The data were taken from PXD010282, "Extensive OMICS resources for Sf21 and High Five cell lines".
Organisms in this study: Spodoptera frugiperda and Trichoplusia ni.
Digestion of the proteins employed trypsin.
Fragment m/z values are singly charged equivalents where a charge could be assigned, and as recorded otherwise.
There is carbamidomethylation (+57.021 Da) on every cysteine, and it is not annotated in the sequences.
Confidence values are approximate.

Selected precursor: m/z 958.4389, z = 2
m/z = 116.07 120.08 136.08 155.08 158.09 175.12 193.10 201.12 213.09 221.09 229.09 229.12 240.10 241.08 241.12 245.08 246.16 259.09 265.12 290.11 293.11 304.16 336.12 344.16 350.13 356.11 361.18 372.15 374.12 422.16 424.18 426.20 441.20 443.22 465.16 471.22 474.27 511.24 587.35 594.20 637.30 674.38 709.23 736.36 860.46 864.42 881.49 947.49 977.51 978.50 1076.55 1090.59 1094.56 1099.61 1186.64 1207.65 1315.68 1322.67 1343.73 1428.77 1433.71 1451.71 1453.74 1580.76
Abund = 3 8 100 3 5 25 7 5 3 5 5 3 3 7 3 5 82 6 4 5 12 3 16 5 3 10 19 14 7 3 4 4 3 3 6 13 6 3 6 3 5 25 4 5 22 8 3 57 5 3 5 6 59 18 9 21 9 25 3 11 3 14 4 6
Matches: {"DGYEEDLFSWSLLDAR": 0.99}
Mods: none; Chemical formula: C86H122N20O30; Calculated mass: 1914.8636 Da; Backbone bonds with an ion: 13 of 15; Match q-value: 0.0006; Residues whose order the peaks leave open: D1-Y3
Peak identities:
120.08,immonium F
136.08,immonium Y
158.09,y1-NH3
175.12,y1
193.10,int GY-CO
201.12,int SL
221.09,int GY
229.12,int DL
241.08,int EE-H2O
245.08,int ED
246.16,y2
259.09,int EE
265.12,int YE-CO
293.11,int YE
336.12,b3
344.16,y3-NH3
350.13,int GYE
356.11,int EED-H2O
361.18,y3
374.12,int EED
422.16,int YEE
465.16,b4
474.27,y4
587.35,y5
594.20,b5
674.38,y6
709.23,b6
860.46,y7
947.49,y8
1076.55,y9-H2O
1094.56,y9
1207.65,y10
1322.67,y11
1433.71,y12-H2O
1451.71,y12
1580.76,y13